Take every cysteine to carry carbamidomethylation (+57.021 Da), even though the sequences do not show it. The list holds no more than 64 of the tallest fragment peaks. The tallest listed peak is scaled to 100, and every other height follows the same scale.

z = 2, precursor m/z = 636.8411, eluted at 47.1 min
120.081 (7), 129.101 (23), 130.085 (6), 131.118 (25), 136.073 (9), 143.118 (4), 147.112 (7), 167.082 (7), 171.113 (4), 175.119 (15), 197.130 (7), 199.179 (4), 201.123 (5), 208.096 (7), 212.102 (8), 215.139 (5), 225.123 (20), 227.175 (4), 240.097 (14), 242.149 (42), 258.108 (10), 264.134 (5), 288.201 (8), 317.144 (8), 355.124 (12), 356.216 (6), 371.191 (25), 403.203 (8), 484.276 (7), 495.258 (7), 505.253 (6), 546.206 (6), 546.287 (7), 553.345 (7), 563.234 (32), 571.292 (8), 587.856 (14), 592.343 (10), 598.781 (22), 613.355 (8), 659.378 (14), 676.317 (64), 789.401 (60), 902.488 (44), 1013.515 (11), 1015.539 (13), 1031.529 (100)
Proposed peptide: LQELLLCNNR
Posterior probability: 99%
Other possibilities: none found
Theoretical neutral mass: 1271.6656 Da | Error: +1.6 ppm | Cleavages seen: 7 of 9 | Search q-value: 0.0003 | Protein match: Geranylgeranyl transferase type-2 subunit alpha (RABGGTA, Q92696) | Location: 510-519 | Measured neutral mass: 1271.668 Da | Residues the ladder does not order: L1-Q2
Peak identities: {"175.12": "y1", "199.18": "internal-LL-CO", "225.12": "b2-NH3", "227.18": "internal-LL", "240.10": "internal-QE-H2O", "242.15": "b2", "258.11": "internal-QE", "356.22": "internal-ELL", "371.19": "b3", "403.20": "y3", "484.28": "b4", "546.21": "y4-NH3", "563.23": "y4", "571.29": "y9-H2O++", "676.32": "y5", "789.40": "y6", "902.49": "y7", "1013.52": "y8-H2O", "1031.53": "y8"}

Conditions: The sample analysed here came from Homo sapiens. Peptides were produced with trypsin as the protease. The experiment used Q Exactive Plus as its mass spectrometer.